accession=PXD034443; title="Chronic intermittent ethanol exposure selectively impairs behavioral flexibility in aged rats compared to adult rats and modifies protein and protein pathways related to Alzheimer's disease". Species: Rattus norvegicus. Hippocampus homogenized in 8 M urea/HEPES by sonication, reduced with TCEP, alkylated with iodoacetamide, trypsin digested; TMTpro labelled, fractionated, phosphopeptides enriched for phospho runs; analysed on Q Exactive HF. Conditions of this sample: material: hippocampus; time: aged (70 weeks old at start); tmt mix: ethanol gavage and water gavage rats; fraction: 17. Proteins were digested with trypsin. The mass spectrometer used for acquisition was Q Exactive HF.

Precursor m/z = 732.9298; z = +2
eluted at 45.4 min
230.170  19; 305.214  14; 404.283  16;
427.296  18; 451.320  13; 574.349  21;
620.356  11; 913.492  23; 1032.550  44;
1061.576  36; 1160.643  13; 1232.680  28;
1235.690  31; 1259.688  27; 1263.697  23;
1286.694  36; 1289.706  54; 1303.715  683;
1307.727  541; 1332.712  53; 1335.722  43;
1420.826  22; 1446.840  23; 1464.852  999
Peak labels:
y1	451.320
y7	1061.576
b1	404.283
b6	913.492
precursor	1464.852
cleaved tag	305.214
Top candidate: [TMTpro]-VSGTLETK[TMTpro], carrying a sodium ion in place of a proton (+21.982 Da) at an undetermined site
Probability: 40%